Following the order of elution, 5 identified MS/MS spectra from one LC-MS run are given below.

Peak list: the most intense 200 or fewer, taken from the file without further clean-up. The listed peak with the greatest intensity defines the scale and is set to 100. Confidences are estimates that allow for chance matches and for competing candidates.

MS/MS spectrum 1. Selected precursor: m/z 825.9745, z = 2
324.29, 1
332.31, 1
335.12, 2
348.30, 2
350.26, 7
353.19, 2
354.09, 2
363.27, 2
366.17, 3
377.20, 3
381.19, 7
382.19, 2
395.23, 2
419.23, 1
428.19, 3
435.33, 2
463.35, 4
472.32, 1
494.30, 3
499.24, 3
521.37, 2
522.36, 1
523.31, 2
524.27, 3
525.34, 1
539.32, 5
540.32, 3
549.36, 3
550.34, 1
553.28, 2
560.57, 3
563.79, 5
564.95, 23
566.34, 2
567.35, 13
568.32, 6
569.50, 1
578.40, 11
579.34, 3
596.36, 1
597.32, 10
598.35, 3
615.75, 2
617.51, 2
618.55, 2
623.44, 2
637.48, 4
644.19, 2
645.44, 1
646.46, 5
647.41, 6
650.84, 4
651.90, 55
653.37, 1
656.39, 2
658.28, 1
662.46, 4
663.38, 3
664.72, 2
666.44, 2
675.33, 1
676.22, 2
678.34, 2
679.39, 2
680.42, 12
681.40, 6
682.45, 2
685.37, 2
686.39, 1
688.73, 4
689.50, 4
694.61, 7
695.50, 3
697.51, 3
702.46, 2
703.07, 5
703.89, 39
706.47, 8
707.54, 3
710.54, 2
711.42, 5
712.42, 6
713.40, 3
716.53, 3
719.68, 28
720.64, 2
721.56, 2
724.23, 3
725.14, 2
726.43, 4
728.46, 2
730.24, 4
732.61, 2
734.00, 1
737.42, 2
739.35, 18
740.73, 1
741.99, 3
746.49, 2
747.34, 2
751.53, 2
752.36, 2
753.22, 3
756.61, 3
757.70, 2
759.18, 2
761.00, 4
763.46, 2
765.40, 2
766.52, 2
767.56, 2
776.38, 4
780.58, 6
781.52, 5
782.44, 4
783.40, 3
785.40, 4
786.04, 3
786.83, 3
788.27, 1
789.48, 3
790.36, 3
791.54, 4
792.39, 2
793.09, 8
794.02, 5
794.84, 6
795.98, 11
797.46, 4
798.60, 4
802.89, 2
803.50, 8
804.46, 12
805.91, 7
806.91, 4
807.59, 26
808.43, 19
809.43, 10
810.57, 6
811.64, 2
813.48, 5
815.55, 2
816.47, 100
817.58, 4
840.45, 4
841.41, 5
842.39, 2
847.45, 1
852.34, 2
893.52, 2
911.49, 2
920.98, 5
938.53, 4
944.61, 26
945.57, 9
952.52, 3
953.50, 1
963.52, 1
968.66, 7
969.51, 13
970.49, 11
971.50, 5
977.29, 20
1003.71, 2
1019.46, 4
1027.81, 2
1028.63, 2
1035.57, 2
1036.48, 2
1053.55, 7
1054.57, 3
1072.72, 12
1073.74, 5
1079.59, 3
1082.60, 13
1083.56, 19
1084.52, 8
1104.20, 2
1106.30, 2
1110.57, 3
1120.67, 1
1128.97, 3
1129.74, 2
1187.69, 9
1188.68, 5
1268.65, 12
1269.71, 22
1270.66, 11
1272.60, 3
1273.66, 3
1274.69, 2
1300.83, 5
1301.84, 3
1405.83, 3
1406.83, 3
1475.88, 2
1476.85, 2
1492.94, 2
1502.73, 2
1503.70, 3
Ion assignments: prec-H2O^2 816.47, y(13)^2 719.68, y(9) 944.61, y(10) 1072.72, b(5) 578.40, y(9) M+1 945.57, y(11) 1187.69, b(7) 803.50, b(6) 706.47, b(3) 350.26, y(6) 647.41, y(12) 1300.83, y(11) M+1 1188.68, b(4) 463.35, b(5) M+1 579.34, b(6) M+1 707.54, y(12) M+1 1301.84, b(9) 1003.71
Candidate: VLHLDKPTVSGQSLR via the M+1 peak (98%)
Elemental formula: C72H124N22O22

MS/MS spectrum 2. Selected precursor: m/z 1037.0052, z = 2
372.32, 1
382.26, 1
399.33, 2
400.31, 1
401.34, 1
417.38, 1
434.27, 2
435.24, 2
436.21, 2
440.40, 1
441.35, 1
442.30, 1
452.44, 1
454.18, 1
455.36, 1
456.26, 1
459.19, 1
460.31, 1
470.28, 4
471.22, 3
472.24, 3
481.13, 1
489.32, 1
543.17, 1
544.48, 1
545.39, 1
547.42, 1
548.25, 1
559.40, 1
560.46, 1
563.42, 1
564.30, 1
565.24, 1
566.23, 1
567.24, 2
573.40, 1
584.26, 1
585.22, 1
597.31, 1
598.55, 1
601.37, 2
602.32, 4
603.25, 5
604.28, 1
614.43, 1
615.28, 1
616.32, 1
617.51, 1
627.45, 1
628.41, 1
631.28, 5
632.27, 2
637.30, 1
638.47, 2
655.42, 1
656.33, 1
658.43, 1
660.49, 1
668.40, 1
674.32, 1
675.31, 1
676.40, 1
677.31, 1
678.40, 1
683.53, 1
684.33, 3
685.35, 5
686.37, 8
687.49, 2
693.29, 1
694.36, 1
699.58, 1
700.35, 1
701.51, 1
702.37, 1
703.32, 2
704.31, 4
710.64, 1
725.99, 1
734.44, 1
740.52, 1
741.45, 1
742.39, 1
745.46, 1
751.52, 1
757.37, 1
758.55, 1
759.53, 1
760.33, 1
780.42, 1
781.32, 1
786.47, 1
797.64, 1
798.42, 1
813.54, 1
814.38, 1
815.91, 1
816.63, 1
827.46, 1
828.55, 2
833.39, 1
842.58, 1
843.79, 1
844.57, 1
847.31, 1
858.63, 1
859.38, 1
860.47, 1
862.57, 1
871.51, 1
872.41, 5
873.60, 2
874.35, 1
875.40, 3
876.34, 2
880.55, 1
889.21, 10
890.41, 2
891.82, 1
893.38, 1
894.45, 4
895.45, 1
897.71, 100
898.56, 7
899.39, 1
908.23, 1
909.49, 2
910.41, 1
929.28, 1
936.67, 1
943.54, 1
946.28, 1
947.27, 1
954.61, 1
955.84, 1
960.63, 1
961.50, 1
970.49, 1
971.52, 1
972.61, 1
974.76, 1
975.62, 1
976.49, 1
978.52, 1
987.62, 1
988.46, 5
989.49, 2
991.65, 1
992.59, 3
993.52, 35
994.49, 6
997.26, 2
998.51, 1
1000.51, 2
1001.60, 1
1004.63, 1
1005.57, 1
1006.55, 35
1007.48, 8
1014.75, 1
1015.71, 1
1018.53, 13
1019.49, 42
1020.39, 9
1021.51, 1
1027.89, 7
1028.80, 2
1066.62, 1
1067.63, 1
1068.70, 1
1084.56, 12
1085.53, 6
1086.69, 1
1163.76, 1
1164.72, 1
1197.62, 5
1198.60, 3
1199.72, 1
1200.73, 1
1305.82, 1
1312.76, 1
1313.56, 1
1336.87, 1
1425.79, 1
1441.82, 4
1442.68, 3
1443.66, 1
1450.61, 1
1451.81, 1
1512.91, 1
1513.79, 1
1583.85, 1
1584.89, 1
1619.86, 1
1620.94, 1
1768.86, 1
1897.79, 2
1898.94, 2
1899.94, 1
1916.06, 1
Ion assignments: y(15)^2 897.71, y(10) 1084.56, b(8) 1085.53, y(6) 631.28, y(11) 1197.62, b(7) 988.46, b(11) 1441.82, b(11) M+1 1442.68, b(6) 875.40, y(11) M+1 1198.60, b(7) M+1 989.49, b(6) M+1 876.34, y(6) M+1 632.27, b(8) M+1 1086.69
Candidate: YDYYNRLPNLEAAGQER via the M+1 peak (99%)
Elemental formula: C91H134N26O30

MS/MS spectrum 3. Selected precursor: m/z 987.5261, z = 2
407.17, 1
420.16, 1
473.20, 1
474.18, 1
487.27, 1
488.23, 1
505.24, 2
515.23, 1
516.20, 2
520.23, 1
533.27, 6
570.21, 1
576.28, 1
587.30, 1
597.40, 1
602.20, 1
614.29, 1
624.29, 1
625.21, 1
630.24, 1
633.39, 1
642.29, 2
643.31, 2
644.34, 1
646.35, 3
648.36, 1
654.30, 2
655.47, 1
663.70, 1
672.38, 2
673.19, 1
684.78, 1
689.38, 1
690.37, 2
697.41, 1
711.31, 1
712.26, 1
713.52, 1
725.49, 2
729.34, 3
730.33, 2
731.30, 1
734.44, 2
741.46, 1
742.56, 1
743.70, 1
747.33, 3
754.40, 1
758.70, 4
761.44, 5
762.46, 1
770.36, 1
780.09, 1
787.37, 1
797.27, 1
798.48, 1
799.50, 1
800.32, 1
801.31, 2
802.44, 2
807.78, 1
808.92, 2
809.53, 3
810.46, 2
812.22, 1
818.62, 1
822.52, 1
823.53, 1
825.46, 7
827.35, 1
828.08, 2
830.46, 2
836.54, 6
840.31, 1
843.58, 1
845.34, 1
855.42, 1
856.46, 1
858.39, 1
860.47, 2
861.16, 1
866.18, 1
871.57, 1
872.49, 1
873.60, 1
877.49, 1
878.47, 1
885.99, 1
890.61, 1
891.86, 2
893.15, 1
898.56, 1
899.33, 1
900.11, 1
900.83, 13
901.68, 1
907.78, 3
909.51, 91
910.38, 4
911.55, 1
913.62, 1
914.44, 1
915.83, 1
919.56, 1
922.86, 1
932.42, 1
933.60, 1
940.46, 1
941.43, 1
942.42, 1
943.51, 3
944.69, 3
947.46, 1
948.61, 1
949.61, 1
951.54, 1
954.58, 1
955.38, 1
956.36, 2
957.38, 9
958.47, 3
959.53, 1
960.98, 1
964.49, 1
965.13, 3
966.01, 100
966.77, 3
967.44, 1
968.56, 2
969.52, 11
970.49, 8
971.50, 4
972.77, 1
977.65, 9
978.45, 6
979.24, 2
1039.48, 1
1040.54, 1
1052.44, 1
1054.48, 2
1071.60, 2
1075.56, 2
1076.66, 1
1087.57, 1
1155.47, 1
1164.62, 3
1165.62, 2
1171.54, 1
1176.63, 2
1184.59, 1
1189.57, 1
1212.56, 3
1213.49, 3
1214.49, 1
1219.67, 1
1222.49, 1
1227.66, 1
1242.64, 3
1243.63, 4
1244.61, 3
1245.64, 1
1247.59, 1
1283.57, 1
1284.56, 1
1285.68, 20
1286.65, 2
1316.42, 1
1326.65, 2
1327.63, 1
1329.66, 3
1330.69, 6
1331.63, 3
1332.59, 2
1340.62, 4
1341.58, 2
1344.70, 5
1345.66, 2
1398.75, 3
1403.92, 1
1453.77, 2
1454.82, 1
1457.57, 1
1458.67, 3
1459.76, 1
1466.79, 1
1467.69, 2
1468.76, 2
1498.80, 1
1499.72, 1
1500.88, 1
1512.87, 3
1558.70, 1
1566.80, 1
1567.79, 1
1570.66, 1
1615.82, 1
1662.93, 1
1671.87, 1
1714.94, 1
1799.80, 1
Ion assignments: y(17)^2 909.51, y(12) 1285.68, y(17)-H2O^2 or y(17)-NH3^2 900.83, b(9)-NH3 969.52, y(15)^2 825.46, y(14) 1512.87, y(7) 747.33, y(7)-H2O 729.34, b(14)-H2O 1467.69, y(8) 860.47, b(9)-H2O 968.56, b(14)-H2O M+1 1468.76, y(12) M+1 1286.65
Candidate: (carb)-IPAHNLPTVQLGNSNDLK (90%)
Elemental formula: C85H140N26O28 | Error: +2.3 ppm

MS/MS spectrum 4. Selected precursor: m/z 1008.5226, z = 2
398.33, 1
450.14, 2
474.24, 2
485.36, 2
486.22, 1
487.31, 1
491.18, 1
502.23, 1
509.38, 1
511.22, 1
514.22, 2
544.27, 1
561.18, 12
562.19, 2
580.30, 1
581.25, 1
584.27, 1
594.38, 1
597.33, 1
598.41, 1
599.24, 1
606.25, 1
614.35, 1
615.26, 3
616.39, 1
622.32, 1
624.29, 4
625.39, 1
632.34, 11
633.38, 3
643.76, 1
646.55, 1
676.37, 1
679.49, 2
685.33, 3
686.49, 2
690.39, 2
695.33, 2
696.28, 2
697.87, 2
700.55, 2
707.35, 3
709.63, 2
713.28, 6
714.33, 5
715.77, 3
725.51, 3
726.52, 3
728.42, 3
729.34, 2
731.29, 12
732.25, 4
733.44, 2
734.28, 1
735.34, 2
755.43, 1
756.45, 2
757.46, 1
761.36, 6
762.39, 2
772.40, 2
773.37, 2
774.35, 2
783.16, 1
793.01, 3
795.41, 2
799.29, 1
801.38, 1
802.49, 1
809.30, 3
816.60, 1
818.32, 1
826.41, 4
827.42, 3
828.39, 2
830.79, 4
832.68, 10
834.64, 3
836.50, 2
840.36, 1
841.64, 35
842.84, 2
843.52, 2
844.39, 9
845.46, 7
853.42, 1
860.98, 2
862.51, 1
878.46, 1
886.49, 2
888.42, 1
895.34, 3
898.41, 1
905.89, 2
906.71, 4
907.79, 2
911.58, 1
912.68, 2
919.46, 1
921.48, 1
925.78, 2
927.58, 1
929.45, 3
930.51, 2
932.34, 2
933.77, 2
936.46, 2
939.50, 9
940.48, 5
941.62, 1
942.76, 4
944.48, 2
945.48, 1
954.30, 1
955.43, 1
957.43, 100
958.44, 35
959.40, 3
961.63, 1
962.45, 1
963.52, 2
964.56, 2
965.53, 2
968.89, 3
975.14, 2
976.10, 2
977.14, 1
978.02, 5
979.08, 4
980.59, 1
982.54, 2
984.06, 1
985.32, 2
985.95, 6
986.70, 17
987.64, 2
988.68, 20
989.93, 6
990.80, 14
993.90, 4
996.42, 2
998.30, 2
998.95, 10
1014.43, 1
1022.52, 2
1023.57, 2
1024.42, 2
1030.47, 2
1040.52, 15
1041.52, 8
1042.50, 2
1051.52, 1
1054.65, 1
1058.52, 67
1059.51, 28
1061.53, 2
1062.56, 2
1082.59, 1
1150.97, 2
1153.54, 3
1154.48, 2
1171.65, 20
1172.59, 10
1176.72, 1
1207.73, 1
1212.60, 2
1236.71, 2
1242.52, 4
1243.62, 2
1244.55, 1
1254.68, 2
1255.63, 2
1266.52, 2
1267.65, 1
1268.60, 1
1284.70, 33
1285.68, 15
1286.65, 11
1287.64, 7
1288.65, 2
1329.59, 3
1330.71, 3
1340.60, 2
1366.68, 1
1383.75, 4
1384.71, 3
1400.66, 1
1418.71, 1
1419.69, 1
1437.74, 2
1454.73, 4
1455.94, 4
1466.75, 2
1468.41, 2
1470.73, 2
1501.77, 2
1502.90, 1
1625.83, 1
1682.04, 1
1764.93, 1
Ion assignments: y(9) 957.43, y(10) 1058.52, y(16)^2 841.64, y(12) 1284.70, y(11) 1171.65, y(12) M+1 1285.68, y(10)-H2O 1040.52, y(5) 561.18, y(6) 632.34, y(11) M+1 1172.59, y(9)-H2O 939.50, y(7) 761.36, y(13) 1383.75, y(11)-H2O 1153.54, b(13) 1384.71, y(14) 1470.73, y(5) M+1 562.19, y(7) M+1 762.39, y(11)-H2O M+1 1154.48
Candidate: GFEPN(deam)SVLLTPVEAPSAMR (90%)
Elemental formula: C89H142N22O29S | Error: +13.5 ppm

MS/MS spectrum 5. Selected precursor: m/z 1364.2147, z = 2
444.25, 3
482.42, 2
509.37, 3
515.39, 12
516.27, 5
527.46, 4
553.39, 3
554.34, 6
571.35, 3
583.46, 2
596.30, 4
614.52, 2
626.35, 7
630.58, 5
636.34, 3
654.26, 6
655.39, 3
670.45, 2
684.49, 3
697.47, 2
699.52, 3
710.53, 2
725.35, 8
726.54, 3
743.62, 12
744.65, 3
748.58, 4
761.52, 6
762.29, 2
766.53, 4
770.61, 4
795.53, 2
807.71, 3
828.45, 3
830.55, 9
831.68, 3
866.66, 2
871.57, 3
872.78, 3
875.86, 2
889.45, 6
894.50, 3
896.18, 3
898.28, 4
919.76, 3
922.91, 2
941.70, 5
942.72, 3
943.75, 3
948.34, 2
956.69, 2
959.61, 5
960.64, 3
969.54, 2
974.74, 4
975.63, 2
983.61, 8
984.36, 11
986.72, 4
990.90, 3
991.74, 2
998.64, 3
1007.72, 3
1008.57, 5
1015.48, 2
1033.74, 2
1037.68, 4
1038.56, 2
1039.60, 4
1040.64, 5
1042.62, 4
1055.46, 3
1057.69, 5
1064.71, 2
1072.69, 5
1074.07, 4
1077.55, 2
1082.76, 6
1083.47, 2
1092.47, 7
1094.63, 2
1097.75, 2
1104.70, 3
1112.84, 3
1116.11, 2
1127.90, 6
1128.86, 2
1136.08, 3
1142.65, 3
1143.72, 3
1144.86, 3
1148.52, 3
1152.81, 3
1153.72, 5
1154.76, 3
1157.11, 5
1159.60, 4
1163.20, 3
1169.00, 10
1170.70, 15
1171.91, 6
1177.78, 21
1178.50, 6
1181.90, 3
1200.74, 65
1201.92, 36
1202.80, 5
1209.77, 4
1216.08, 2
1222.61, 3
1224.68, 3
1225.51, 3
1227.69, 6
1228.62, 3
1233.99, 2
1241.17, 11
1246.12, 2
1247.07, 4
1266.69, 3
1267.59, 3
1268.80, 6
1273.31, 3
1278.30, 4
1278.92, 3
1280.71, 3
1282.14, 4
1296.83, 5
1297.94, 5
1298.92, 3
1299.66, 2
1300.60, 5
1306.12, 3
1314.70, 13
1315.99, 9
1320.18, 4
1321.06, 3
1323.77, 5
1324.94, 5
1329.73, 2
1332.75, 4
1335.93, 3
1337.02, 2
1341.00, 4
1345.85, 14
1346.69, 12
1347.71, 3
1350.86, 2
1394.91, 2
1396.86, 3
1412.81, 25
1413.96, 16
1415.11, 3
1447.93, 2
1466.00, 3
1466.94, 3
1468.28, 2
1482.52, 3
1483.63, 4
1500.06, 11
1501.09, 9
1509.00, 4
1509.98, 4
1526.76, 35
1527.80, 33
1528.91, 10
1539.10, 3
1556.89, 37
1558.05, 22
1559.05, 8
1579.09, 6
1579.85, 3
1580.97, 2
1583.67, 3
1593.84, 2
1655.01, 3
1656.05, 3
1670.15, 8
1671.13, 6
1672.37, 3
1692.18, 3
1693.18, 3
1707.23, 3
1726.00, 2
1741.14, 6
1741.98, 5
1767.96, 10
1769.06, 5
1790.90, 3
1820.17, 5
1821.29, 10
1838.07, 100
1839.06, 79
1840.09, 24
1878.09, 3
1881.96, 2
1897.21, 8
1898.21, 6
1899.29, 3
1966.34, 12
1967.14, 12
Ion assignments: y(19) 1838.07, y(19) M+1 1839.06, y(12) 1200.74, y(16) 1556.89, y(12) M+1 1201.92, b(16) 1526.76, b(16) M+1 1527.80, y(14) 1412.81, y(16) M+1 1558.05, y(24)^2 or b(25)^2 1177.78, y(14) M+1 1413.96, b(12) 1170.70, b(14) 1314.70, y(20) 1966.34, y(7) 743.62, y(20) M+1 1967.14, y(5) 515.39, y(15) 1500.06, b(19) 1767.96, y(8) 830.55, y(15) M+1 1501.09, y(17) 1670.15, b(13) 1227.69, y(17) M+1 1671.13, b(9) 889.45, y(9) 959.61, b(11)-NH3 1040.64, y(10) 1072.69, b(12)-NH3 1153.72, b(19) M+1 1769.06, y(5) M+1 516.27, b(13)-H2O 1209.77, b(11)-H2O 1039.60, y(7) M+1 744.65, b(13) M+1 1228.62, y(9) M+1 960.64, y(8) M+1 831.68, a(12) 1142.65, b(12)-NH3 M+1 1154.76, b(10)-NH3 969.54
Candidate: ATAETASEKPALGSPDGAIESLDAALLK via the M+1 peak (99%)
Elemental formula: C117H196N30O44

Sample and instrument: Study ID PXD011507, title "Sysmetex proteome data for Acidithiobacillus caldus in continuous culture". Organism: Acidithiobacillus caldus. Sample details: strain: DSM 8584; genome: GCF_000175575.2; setting: axenic continuous culture, 38 °C; medium: Mackintosh basal salt medium with 5 mM potassium tetrathionate, pH 2.0. The protein sample was treated with trypsin for digestion. Precursors were fragmented using CID; instrument: LTQ Orbitrap Elite. Fragments were measured at unit resolution, so match them within 0.5 m/z.